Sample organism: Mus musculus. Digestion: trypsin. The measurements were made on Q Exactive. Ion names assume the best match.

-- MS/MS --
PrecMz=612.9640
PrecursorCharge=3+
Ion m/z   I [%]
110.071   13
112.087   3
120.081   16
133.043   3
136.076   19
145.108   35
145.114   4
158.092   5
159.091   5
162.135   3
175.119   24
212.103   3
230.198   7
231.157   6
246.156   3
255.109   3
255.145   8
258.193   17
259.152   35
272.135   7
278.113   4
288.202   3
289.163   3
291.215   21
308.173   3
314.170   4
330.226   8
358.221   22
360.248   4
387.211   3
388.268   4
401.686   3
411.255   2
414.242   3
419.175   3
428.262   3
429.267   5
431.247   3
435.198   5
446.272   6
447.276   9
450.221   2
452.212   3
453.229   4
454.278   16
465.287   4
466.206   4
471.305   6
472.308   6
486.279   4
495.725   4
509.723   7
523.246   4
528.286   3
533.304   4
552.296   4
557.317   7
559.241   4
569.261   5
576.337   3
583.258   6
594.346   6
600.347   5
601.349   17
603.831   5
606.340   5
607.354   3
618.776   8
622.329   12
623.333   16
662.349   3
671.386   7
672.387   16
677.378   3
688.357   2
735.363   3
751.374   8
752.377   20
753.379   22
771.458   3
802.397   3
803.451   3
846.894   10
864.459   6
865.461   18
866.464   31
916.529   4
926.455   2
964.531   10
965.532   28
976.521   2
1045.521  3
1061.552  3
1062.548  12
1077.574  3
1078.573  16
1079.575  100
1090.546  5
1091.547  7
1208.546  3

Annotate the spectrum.
145.11: intact tag, 291.22: y1, 136.08: imm(Y), 601.35: y3, 120.08: imm(F), 454.28: y2, 672.39: y4, 618.78: b9++, 509.72: b7++, 583.26: b8++, 466.21: b6++, 559.24: b3-NH3, 133.04: imm(C(cam)), 401.69: b5++, 112.09: imm(R-NH3)

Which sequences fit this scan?
(itraq4)-C(cam)DRPEESFAFYK(itraq4), probability 0.99

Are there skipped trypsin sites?
No missed sites.